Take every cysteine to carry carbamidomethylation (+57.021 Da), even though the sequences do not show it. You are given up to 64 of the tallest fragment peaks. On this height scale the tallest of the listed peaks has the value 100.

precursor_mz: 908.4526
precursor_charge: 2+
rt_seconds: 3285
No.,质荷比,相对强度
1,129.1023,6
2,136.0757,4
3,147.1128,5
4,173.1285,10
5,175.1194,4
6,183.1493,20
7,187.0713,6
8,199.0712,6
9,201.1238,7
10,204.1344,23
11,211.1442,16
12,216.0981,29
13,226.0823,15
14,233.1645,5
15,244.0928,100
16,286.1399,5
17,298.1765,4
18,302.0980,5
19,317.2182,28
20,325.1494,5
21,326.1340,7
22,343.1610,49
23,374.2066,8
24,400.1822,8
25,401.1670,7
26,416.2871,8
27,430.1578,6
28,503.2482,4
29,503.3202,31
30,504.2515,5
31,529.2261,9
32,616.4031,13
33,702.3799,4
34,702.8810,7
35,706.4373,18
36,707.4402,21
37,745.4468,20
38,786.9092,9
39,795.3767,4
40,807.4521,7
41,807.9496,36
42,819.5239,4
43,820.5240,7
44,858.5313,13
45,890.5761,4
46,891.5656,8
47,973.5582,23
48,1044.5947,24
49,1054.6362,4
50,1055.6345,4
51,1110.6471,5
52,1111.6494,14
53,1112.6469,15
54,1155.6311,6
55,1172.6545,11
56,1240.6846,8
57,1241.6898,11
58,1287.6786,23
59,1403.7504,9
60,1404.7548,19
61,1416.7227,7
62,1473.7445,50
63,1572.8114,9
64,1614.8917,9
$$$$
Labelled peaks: y1+ +K (147.1128), y2+ +G (204.1344), y3+ +L (317.2182), y4+ +V (416.2871), y5+ +S (503.3202), y6+ +I (616.4031), y7+ +E (745.4468), y8+ +I (858.5313), y9+ +D (973.5582), y10+ +A (1044.5947), y11+ +Q (1172.6545), y12+ +D (1287.6786), y13+ +E (1416.7227), y14+ +G (1473.7445), y15+ +V (1572.8114), y15++ (786.9092), b2+ +NE (244.0928), b3+ +V (343.1610), b4+ +G (400.1822), b5+ +E (529.2261), y1-H2O+ (129.1023), y11-NH3+ (1155.6311), b2-H2O+ (226.0823), b3-H2O+ (325.1494), b3-NH3+ (326.1340), a2+ (216.0981), internal IS-CO (173.1285), internal GE (187.0713), internal IS (201.1238), internal EVG (286.1399), internal GED (302.0980), internal VGED (401.1670), internal GEDQ (430.1578)
Sequences that fit:
1. NEVGEDQADIEISVLGK	99%
Molecular formula: C76H126N20O31
Precursor error: +0.5 ppm
Matched intensity: 66%
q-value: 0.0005
Protein: non-specific serine/threonine protein kinase (PSYICH_LOCUS4557, A0A9P0CR31)
Observed mass: 1814.891 Da

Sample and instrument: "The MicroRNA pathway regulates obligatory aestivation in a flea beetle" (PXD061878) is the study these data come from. The analysed material came from Psylliodes chrysocephalus. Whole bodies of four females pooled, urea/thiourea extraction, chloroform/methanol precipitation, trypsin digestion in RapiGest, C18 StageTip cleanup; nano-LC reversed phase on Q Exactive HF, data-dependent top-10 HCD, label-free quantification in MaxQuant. Protein cleavage by trypsin. Fragmentation mode: HCD.